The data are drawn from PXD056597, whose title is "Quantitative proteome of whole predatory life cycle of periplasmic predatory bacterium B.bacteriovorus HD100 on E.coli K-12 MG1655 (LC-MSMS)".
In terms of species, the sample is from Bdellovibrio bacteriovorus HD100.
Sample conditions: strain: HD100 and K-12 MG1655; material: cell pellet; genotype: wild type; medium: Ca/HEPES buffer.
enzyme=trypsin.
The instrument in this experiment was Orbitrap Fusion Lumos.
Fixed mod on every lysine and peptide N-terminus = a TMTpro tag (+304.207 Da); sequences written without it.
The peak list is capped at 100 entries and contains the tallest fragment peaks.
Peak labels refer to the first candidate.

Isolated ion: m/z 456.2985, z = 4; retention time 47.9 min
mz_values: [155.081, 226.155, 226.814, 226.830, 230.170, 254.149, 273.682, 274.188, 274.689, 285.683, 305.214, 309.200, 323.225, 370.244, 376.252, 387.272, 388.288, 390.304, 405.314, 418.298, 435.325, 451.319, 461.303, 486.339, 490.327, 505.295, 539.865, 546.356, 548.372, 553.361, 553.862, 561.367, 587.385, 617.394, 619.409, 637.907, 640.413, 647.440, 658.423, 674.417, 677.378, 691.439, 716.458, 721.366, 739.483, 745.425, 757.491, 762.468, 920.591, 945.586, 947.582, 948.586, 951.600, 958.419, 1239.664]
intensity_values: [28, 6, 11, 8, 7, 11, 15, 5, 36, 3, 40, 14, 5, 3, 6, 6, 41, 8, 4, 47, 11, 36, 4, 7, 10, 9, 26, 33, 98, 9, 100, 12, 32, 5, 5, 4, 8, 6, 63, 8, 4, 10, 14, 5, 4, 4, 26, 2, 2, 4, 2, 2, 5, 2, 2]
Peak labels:
| m/z | ion |
|---|---|
| 451.319 | y1 +K |
| 548.372 | y2 +P |
| 274.689 | y2(2+) |
| 619.409 | y3 +A |
| 716.458 | y4 +P |
| 418.298 | b1 +I |
| 546.356 | b2 +Q |
| 617.394 | b3 +A |
| 674.417 | b4 +G |
| 553.862 | b5(2+) +K |
| 637.907 | b7(2+) +PA |
| 390.304 | a1 |
| 490.327 | internal GK |
| 561.367 | internal AGK |
| 587.385 | internal GKP |
| 658.423 | internal AGKP |
| 305.214 | whole tag |
ID: IQAGKPAPK 99%
PTMs: only the fixed ones
Molecular formula: C65[13C]21H147N15[15N]6O20
Monoisotopic mass: 1821.1658 Da
Intensity explained: 63%
Backbone bonds with an ion: 8 of 8
Source protein: YceI protein (yceI, Q6MP59)
Residues: 189-197
Protein's organism: Bdellovibrio bacteriovorus
Measured neutral mass: 1821.165 Da